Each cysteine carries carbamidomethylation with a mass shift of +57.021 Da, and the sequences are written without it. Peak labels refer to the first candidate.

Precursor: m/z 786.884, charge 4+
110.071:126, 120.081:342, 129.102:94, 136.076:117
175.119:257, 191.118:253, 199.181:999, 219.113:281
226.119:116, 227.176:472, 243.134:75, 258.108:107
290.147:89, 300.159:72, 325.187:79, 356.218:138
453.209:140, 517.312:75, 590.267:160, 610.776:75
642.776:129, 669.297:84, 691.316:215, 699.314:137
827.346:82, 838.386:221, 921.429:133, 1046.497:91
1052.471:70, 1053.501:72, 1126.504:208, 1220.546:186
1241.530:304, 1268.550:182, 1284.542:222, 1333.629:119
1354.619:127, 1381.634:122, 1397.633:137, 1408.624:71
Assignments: 110.07 = imm(H); 120.08 = imm(F); 136.08 = imm(Y); 175.12 = y1; 199.18 = a2; 226.12 = int. PQ; 227.18 = b2; 243.13 = int. LE; 258.11 = int. ADA; 290.15 = y2; 325.19 = int. PQV; 356.22 = b3; 453.21 = y3; 590.27 = y4; 610.78 = y10-CH4SO^2+; 642.78 = y10^2+; 691.32 = y5; 699.31 = y11^2+; 838.39 = y6; 1046.50 = y18^2+; 1220.55 = y10-CH4SO; 1284.54 = y10; 1333.63 = y11-CH4SO; 1397.63 = y11
Candidate sequences:
#1 LLEMNLMHAPQVADAILGNQM(ox)FTHYDR [90%]
Modified residues: oxidation on M21
Formula: C137H214N38O41S3
Monoisotopic mass: 3143.4991 Da
Matched intensity: 68%
Bonds covered: 11 of 26
Source protein: Clathrin heavy chain 1 (CLTC, Q00610)
Residues: 584-610
Stretches of unproven order: M4-A9, P10-I16, G18-M21

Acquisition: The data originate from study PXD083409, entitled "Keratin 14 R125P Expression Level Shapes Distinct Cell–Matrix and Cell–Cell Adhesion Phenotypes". Source species: Homo sapiens. Sample conditions: material: integrin adhesion complexes from keratinocytes; time: 72 h culture; extract: DTBP-crosslinked integrin adhesion complex isolation, in-gel trypsin digestion. Proteins were proteolysed with trypsin. Acquisition instrument: Q Exactive HF.